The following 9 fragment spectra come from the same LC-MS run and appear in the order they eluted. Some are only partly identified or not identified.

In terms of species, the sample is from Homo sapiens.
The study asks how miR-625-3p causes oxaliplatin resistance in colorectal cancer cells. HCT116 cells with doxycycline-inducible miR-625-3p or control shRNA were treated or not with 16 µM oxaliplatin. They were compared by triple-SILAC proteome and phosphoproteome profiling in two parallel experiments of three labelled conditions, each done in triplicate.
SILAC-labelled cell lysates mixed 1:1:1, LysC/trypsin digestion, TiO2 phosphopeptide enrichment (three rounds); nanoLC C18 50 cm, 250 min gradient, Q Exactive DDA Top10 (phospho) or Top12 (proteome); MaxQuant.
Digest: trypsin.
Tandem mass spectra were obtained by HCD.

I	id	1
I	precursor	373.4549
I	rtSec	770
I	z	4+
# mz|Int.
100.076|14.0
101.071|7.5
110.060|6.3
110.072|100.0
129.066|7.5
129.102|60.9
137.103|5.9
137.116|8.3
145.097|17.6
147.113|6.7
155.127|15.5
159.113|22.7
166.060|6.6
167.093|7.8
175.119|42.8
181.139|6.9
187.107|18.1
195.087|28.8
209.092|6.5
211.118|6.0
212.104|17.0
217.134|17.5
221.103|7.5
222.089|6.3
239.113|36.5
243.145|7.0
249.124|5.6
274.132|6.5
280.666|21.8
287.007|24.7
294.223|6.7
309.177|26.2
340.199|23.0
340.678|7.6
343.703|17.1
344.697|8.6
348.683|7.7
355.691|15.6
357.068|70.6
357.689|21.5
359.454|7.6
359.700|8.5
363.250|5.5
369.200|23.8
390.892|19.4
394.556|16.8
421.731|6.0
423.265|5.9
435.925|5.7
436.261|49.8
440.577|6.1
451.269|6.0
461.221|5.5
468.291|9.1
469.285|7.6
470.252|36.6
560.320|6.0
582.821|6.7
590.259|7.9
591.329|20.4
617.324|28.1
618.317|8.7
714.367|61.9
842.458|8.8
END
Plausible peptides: {"ATHPNKKPFTGHR": "firm"}
Modified residues: none; Cleavages seen: 7 of 12; Protein: E3 ubiquitin-protein ligase Midline-1 (MID1, O15344); Taxon: Homo sapiens; Residues whose order the peaks leave open: A1-H3, P4-K6, G11-H12
Peak assignments: 110.072 H immonium | 145.097 a2 | 175.119 y1 | 340.199 internal PNK | 348.683 y6-H2O 2+ | 357.689 y6 2+ | 369.200 y3 | 394.556 y10 3+ | 421.731 y7 2+ | 468.291 internal PNKK | 470.252 y4 | 582.821 y10-NH3 2+ | 591.329 y10 2+ | 617.324 y5 | 714.367 y6 | 842.458 y7

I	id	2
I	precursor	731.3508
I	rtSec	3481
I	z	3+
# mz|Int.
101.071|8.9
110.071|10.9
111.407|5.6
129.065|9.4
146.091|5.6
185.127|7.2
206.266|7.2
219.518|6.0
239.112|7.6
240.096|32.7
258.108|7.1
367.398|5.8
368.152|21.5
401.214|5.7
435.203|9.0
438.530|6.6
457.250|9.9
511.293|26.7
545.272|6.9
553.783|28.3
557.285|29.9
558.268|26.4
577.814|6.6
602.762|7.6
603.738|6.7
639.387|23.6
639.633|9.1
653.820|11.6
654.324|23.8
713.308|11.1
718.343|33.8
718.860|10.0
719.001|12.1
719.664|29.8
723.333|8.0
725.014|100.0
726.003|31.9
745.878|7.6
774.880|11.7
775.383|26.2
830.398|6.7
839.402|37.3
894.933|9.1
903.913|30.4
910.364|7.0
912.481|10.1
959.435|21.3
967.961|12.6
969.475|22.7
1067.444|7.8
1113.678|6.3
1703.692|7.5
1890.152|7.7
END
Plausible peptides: {"QQQEELEAEHGTGDKPAAPR at M+1": "good"}
Modified residues: none; Cleavages seen: 9 of 19; Protein: Bystin (BYSL, Q13895); Taxon: Homo sapiens; Residues whose order the peaks leave open: Q3-E4, A8-E9, H10-G11, T12-D14, P16-R20
Peak assignments: 101.071 a1 | 110.071 H immonium | 239.112 b2-H2O | 240.096 b2-NH3 | 258.108 internal QE | 368.152 b3-NH3 | 511.293 y5 | 545.272 y11-NH3 2+ | 553.783 y11 2+ | 602.762 b10-H2O 2+ | 639.387 y6 | 653.820 y13 2+ | 654.324 y13 2+ M+1 | 718.343 y14 2+ | 774.880 y15 2+ | 775.383 y15 2+ M+1 | 830.398 y16-H2O 2+ | 839.402 y16 2+ | 912.481 y9 | 959.435 y18-NH3 2+ | 967.961 y18 2+ | 1067.444 b9-H2O

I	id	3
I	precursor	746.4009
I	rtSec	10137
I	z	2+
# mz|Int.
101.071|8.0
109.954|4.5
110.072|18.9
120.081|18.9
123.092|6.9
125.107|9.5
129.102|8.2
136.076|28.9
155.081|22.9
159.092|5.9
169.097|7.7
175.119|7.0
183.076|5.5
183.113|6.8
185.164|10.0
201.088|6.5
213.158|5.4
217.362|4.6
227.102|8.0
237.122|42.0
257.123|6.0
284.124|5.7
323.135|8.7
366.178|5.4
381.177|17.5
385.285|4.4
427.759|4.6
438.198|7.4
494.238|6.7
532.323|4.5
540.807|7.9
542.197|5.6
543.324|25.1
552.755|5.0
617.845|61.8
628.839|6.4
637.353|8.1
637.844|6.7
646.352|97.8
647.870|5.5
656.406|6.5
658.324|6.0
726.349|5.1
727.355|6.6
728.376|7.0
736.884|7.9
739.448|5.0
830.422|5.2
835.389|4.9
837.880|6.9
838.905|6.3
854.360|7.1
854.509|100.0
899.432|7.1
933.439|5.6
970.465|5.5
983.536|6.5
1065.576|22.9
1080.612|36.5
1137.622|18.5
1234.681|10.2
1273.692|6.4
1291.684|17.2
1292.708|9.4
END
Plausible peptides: {"AQGPGPEPTLGPLTR at M+1": "good"}
Modified residues: none; Cleavages seen: 9 of 14; Protein: Transmembrane prolyl 4-hydroxylase (P4HTM, Q9NXG6); Taxon: Homo sapiens; Residues whose order the peaks leave open: A1-Q2, P8-T9, G11-T14
Peak assignments: 101.071 Q immonium | 155.081 internal GP | 175.119 y1 | 183.076 b2-NH3 | 227.102 internal PE | 257.123 b3 | 284.124 internal GPE | 381.177 internal PGPE | 427.759 y8 2+ | 540.807 y10 2+ | 543.324 y5 | 617.845 y12 2+ | 637.353 y13-H2O 2+ | 637.844 y13-NH3 2+ | 646.352 y13 2+ | 656.406 y6 | 736.884 prec-H2O 2+ | 739.448 y7-H2O | 835.389 b9 | 854.509 y8 | 983.536 y9 | 1080.612 y10 | 1137.622 y11 | 1234.681 y12 | 1273.692 y13-H2O | 1291.684 y13

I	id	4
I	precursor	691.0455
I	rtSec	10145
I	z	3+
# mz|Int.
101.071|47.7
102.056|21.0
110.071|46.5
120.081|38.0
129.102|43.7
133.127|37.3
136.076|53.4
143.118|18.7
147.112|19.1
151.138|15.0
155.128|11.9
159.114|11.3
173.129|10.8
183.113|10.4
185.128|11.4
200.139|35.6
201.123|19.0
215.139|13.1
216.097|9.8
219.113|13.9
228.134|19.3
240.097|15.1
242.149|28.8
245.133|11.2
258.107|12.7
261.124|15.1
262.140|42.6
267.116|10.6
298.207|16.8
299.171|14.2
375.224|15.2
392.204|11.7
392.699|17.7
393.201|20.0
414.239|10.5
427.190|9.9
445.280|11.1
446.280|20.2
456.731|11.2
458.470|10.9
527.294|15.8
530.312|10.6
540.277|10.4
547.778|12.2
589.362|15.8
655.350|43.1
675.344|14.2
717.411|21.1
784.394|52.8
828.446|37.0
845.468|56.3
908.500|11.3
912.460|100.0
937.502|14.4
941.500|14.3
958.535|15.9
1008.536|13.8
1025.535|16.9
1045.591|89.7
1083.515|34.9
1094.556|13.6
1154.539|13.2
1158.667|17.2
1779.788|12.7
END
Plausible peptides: {"IREQQEQLSLQQTIIDK at M+1": "good"}
Modified residues: none; Cleavages seen: 11 of 16; Protein: TRAF family member-associated NF-kappa-B activator (TANK, Q92844); Taxon: Homo sapiens; Residues whose order the peaks leave open: I1-Q4, S9-L10, T13-I14
Peak assignments: 101.071 Q immonium | 102.056 E immonium | 129.102 y1-H2O | 147.112 y1 | 173.129 internal LS-CO | 183.113 internal LS-H2O | 201.123 internal LS | 215.139 internal TI | 240.097 internal EQ-H2O | 242.149 internal QL | 258.107 internal EQ | 262.140 y2 | 375.224 y3 | 392.699 b6 2+ | 393.201 b6 2+ M+1 | 414.239 y7-H2O 2+ | 456.731 b7 2+ | 527.294 b4 | 547.778 b9-H2O 2+ | 589.362 y5 | 655.350 b5 | 717.411 y6 | 784.394 b6 | 828.446 y7-NH3 | 845.468 y7 | 912.460 b7 | 1025.535 b8 | 1045.591 y9 | 1094.556 b9-H2O | 1158.667 y10

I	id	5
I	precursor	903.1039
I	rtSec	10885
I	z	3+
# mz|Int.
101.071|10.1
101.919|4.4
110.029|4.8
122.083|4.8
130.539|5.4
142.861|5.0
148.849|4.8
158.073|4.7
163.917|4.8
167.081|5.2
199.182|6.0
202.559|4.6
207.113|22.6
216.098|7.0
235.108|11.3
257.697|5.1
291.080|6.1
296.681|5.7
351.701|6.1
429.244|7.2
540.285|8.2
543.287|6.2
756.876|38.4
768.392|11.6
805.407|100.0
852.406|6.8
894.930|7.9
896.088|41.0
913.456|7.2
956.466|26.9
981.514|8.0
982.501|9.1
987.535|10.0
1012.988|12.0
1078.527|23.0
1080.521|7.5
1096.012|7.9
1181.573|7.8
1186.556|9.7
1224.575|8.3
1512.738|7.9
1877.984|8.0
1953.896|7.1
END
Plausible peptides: {"SFTSQMLSSQPPPHGDLGAPQNPNAK at M+1": "good"}
Modified residues: none; Cleavages seen: 9 of 25; Protein: Integrin beta-4 (ITGB4, P16144); Taxon: Homo sapiens; Residues whose order the peaks leave open: S1-F2, T3-Q5, M6-L7, S8-Q10, P12-H14, G15-A19, P20-Q21, P23-K26
Peak assignments: 101.071 Q immonium | 207.113 a2 | 216.098 internal SQ | 235.108 b2 | 429.244 y4 | 543.287 y5 | 756.876 y15 2+ | 768.392 y7 | 805.407 y16 2+ | 956.466 y19 2+ | 1078.527 y21 2+ | 1181.573 y12 | 1512.738 y15

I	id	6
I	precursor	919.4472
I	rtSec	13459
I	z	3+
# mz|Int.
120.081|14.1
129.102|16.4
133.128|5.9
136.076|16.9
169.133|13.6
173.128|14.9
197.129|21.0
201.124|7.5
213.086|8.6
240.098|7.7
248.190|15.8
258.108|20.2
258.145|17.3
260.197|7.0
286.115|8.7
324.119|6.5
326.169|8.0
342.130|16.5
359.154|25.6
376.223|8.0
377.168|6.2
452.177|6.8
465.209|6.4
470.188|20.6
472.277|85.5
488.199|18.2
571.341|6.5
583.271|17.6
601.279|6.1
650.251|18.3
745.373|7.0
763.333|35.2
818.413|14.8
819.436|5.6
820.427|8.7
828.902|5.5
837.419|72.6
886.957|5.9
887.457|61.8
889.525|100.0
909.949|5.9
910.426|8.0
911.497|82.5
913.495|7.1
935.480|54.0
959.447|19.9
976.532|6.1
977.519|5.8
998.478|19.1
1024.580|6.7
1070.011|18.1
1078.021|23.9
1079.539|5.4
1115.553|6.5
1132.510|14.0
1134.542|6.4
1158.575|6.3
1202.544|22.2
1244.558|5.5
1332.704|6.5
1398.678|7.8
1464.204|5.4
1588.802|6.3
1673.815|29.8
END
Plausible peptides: {"ETEQINGNPVPDENGHIPGWVPVEK at M+1": "fair", "ETEQIN[+0.9840]GNPVPDENGHIPGWVPVEK": "speculative"}
Protein: RNA ligase 1 (RLIG1, Q8N999); Taxon: Homo sapiens
Peak assignments (first sequence): 129.102 y1-H2O | 169.133 internal PV-CO | 197.129 internal PV | 213.086 b2-H2O | 240.098 internal EQ-H2O | 258.108 internal EQ | 258.145 y2-H2O | 286.115 internal NGN | 326.169 internal PVE | 342.130 b3-H2O | 359.154 internal TEQ | 470.188 b4-H2O | 472.277 y4 | 488.199 b4 | 571.341 y5 | 583.271 b5-H2O | 601.279 b5 | 650.251 internal PDENGH | 828.902 y15-NH3 2+ | 837.419 y15 2+ | 886.957 y16 2+ | 887.457 y16 2+ M+1 | 911.497 y8 | 935.480 y17 2+ | 1024.580 y9 | 1078.021 y20 2+ | 1332.704 y12 | 1673.815 y15

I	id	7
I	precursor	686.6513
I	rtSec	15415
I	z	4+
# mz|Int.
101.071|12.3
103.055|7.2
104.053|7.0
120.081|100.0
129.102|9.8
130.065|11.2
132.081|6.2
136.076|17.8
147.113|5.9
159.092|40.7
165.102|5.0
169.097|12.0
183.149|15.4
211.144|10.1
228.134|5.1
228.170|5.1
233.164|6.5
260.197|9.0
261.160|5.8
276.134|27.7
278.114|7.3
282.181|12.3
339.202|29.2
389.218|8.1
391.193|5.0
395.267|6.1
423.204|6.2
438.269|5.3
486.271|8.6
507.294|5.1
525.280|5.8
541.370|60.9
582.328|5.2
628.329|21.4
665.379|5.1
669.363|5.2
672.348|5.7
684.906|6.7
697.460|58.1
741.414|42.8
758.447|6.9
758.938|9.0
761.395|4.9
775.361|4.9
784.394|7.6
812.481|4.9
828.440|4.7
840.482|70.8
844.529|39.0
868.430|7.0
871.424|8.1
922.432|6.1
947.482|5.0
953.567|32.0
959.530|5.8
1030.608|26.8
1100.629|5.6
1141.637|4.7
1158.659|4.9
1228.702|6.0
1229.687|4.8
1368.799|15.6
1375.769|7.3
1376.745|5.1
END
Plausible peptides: {"KLEAADLVIFQFPLQWFGVPAILK": "good"}
Modified residues: none; Cleavages seen: 14 of 23; Protein: NAD(P)H dehydrogenase [quinone] 1 (NQO1, P15559); Taxon: Homo sapiens; Residues whose order the peaks leave open: K1-D6, P13-L14, G18-V19, P20-I22
Peak assignments: 101.071 Q immonium | 120.081 F immonium | 129.102 y1-H2O | 147.113 y1 | 159.092 W immonium | 169.097 internal PA | 183.149 internal PL-CO | 211.144 internal PL | 233.164 internal IF-CO | 260.197 y2 | 261.160 internal IF | 276.134 internal FQ | 282.181 internal PAI | 339.202 internal PLQ | 389.218 internal IFQ | 395.267 internal PAIL | 423.204 internal FQF | 486.271 internal QFPL | 507.294 y9-NH3 2+ | 525.280 internal PLQW | 541.370 y5 | 628.329 b6 | 672.348 internal PLQWF | 684.906 y12 2+ | 697.460 y7 | 741.414 b7 | 840.482 b8 | 844.529 y8 | 953.567 b9 | 1030.608 y9 | 1100.629 b10 | 1141.637 y10-NH3 | 1158.659 y10 | 1228.702 b11 | 1368.799 y12 | 1375.769 b12

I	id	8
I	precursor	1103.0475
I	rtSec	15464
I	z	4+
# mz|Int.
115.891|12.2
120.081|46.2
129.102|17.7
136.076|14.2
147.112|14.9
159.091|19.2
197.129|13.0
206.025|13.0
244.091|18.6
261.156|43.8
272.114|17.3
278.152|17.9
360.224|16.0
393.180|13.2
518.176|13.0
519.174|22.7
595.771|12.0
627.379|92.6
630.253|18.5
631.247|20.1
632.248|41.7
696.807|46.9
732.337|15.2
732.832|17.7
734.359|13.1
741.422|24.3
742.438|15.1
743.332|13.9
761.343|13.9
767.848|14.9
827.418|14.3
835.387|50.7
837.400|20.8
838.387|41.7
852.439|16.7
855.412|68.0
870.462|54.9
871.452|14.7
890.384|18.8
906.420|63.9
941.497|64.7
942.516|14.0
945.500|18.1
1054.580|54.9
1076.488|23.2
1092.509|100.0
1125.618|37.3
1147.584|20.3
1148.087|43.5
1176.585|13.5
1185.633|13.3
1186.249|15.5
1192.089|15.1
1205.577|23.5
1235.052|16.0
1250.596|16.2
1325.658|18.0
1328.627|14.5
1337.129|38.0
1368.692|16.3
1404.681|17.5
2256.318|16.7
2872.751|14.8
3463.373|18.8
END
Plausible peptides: {"WLNTPGWPPYLPDLSPGDSLMKPAEELAQLWAAEELDMK": "good"}
Modified residues: none; Cleavages seen: 10 of 38; Protein: Aminopeptidase B (RNPEP, Q9H4A4); Taxon: Homo sapiens; Residues whose order the peaks leave open: W1-W7, P8-L11, P12-L27, A28-Q29, A33-L36
Peak assignments: 129.102 y1-H2O | 136.076 Y immonium | 147.112 y1 | 159.091 W immonium | 278.152 y2 | 393.180 y3 | 827.418 a7 | 835.387 y7 | 837.400 b7-H2O | 838.387 b7-NH3 | 855.412 b7 | 906.420 y8 | 1092.509 y9 | 1205.577 y10 | 1250.596 y22-H2O 2+ | 1325.658 b11 | 1404.681 y12

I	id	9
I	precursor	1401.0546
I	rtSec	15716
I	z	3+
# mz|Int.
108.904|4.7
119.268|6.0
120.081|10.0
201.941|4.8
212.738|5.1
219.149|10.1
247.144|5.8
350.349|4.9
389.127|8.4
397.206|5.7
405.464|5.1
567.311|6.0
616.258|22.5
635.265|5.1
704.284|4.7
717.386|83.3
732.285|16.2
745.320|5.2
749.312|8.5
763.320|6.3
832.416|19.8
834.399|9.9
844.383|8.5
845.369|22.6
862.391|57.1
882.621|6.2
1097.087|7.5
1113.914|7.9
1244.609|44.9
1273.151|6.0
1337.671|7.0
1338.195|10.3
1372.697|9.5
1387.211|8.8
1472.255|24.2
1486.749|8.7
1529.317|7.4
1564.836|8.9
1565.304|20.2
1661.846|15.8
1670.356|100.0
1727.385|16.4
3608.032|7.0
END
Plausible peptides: {"FVSEGDNIPDALGLVEYLNEWLQILKPLSDDPTVSASR": "good"}
Modified residues: none; Cleavages seen: 12 of 37; Protein: Proteasome assembly chaperone 2 (PSMG2, Q969U7); Taxon: Homo sapiens; Residues whose order the peaks leave open: F1-V2, S3-D6, P9-L12, G13-L14, Y17-L25, P27-D30, P32-R38
Peak assignments: 120.081 F immonium | 219.149 a2 | 247.144 b2 | 389.127 internal SEGD | 397.206 internal IPDA | 567.311 internal PDALGL | 635.265 b6 | 717.386 y7 | 732.285 b7-NH3 | 749.312 b7 | 832.416 y8 | 834.399 a8 | 844.383 b8-H2O | 845.369 b8-NH3 | 862.391 b8 | 1244.609 y12 | 1273.151 y22 2+ | 1337.671 y23 2+ | 1372.697 y13 | 1387.211 y24 2+ | 1472.255 y26 2+ | 1661.846 y30-NH3 2+ | 1670.356 y30 2+